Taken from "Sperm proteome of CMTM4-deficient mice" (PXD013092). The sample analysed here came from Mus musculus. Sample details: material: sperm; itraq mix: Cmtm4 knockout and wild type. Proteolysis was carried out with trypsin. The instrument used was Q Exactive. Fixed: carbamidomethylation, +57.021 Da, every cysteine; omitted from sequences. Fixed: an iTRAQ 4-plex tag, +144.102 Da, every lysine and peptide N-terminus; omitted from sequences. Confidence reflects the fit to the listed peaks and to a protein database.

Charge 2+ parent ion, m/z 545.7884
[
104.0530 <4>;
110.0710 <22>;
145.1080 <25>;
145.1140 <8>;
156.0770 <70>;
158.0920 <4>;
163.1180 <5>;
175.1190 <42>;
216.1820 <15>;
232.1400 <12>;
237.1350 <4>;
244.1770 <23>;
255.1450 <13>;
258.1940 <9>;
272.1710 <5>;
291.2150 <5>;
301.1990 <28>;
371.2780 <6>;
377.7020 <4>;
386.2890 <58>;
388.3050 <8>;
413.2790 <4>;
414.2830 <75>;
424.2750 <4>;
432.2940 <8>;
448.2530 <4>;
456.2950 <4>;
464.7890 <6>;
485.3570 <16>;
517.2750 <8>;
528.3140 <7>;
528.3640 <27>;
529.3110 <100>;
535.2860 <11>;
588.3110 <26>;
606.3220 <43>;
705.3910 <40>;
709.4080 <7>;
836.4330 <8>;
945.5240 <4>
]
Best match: TTTSAVMVH (confident, 99%)
Calculated monoisotopic mass: 1089.5610 Da
Bond coverage: 6 of 8
Neutral mass: 1089.562 Da
Stretches of unproven order: T1-T3
Fragment annotation:
| m/z | ion |
|---|---|
| 156.0770 | y1 |
| 255.1450 | y2 |
| 448.2530 | b3 |
| 535.2860 | b4 |
| 606.3220 | b5 |
| 705.3910 | b6 |
| 836.4330 | b7 |
| 237.1350 | y2-H2O |
| 517.2750 | b4-H2O |
| 588.3110 | b5-H2O |
| 104.0530 | imm. M |
| 110.0710 | imm. H |
| 145.1080 | tag ion |